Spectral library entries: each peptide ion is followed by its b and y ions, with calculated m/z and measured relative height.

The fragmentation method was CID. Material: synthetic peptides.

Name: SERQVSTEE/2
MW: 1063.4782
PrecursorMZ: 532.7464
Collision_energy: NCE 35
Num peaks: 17
217.0819 20 b2
277.1030 160 y2
300.6586 40 b5 2+
373.1830 50 b3
378.1507 190 y3
424.7090 40 y7 2+
459.2198 450 b8 2+
465.1827 599 y4
489.2303 30 y8 2+
501.2416 170 b4
564.2512 50 y5
600.3100 999 b5
687.3420 360 b6
692.3098 40 y6
788.3897 509 b7
848.4108 90 y7
917.4323 589 b8

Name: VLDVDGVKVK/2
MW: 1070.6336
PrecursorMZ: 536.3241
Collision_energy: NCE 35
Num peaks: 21
213.1598 160 b2
246.1812 30 y2
328.1867 260 b3
372.7343 30 y7 2+
374.2762 80 y3
413.7371 10 b8 2+
427.2551 50 b4
430.2478 330 y8 2+
463.2713 20 b9 2+
473.3446 30 y4
486.7899 360 y9 2+
530.3661 280 y5
542.2820 20 b5
599.3035 30 b6
645.3930 390 y6
698.3719 50 b7
744.4614 260 y7
826.4669 20 b8
859.4883 999 y8
925.5353 170 b9
972.5724 50 y9

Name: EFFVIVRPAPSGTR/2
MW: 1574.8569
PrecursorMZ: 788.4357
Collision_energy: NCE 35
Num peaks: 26
277.1183 103 b2
333.1881 11 y3
421.2356 23 y8 2+
424.1867 195 b3
470.7698 34 y9 2+
494.7844 57 b8 2+
517.2729 92 y5
523.2551 126 b4
527.3118 46 y10 2+
576.8460 57 y11 2+
578.8293 11 b10 2+
588.3100 57 y6
622.3453 34 b11 2+
636.3392 80 b5
650.3802 80 y12 2+
685.3628 941 y7
723.9144 999 y13 2+
735.4076 69 b6
841.4639 11 y8
891.5087 333 b7
940.5323 34 y9
1053.6163 34 y10
1059.5986 126 b9
1243.6833 34 b11
1300.7048 23 b12
1401.7526 126 b13

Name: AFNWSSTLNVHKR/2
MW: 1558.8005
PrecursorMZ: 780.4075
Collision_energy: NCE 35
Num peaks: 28
303.2139 110 y2
333.1557 140 b3
383.7378 10 y6 2+
434.2616 10 y7 2+
440.2728 440 y3
477.7776 40 y8 2+
519.2350 110 b4
521.2936 90 y9 2+
539.3412 210 y4
606.2671 110 b5
614.3333 340 y10 2+
629.3042 20 b11 2+
653.3842 549 y5
671.3547 689 y11 2+
693.2991 30 b6
744.8890 220 y12 2+
766.4683 320 y6
794.3468 20 b7
867.5159 310 y7
907.4308 20 b8
954.5479 649 y8
1021.4738 30 b9
1041.5800 999 y9
1120.5422 100 b10
1227.6593 160 y10
1257.6011 120 b11
1341.7021 50 y11
1385.6960 210 b12

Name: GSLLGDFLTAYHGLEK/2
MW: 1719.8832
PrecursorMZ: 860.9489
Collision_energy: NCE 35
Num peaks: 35
258.1448 60 b3
276.1554 30 y2
371.2289 40 b4
389.2395 40 y3
428.2504 30 b5
446.2609 260 y4
516.2797 30 y9 2+
543.2773 60 b6
583.3198 350 y5
589.8138 40 y10 2+
638.3220 10 b12 2+
647.3273 80 y11 2+
675.8381 370 y12 2+
690.3457 130 b7
723.3748 40 b14 2+
732.3801 529 y13 2+
746.3832 509 y6
787.8961 20 b15 2+
788.9221 250 y14 2+
803.4298 150 b8
817.4203 569 y7
832.4381 80 y15 2+
904.4775 80 b9
918.4680 999 y8
975.5146 90 b10
1031.5520 609 y9
1138.5779 60 b11
1178.6205 519 y10
1275.6368 300 b12
1293.6473 250 y11
1332.6583 140 b13
1350.6688 779 y12
1445.7423 130 b14
1463.7529 70 y13
1574.7849 130 b15

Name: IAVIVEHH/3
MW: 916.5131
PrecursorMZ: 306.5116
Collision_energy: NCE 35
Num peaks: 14
147.0715 10 y2 2+
156.0768 70 y1
185.1284 360 b2
211.5928 10 y3 2+
261.1270 60 y4 2+
284.1969 80 b3
293.1357 30 y2
317.6690 180 y5 2+
367.2032 889 y6 2+
397.2809 90 b4
402.7218 999 y7 2+
422.1783 120 y3
521.2466 290 y4
634.3307 20 y5